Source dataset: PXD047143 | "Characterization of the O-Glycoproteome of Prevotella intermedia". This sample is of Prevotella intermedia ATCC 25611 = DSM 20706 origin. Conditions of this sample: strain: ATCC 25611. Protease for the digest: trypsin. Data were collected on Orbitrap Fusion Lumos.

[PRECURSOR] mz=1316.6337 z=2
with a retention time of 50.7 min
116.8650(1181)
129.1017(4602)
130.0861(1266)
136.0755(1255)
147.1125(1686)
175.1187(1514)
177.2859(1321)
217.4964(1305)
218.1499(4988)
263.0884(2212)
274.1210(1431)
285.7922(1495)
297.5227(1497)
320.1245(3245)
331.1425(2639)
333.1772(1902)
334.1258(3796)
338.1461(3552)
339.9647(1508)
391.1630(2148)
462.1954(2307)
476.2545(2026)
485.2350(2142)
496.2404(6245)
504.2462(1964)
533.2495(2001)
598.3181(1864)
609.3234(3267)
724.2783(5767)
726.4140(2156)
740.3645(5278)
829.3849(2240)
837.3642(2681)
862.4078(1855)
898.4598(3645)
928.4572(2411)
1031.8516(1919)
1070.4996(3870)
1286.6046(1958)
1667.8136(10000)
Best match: MMAAGFDIKPTQSAIC(cam)AVMLYDAK, 99%
PTMs: carbamidomethylation on C16
Elemental formula: C115H186N28O34S4
Calculated monoisotopic mass: 2631.2569 Da
Backbone bonds with an ion: 12 of 23
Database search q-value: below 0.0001
Protein: 2-amino-3-ketobutyrate coenzyme A ligase (kbl, A0A2G9II59)
Location: 310-333
Taxon: Prevotella intermedia
Assigned peaks:
129.1017: y1-H2O+
130.0861: y1-NH3+
136.0755: immonium Y
147.1125: y1+
218.1499: y2+
263.0884: b2+
274.1210: int. IC(cam)
320.1245: int. GFD
331.1425: int. C(cam)AV
333.1772: y3+
334.1258: b3+
391.1630: int. AGFD
485.2350: int. PTQSA
496.2404: y4+
598.3181: int. PTQSAI
609.3234: y5+
724.2783: b7+
740.3645: y6+
837.3642: b8+
898.4598: y16++
1070.4996: y9+
1667.8136: y15+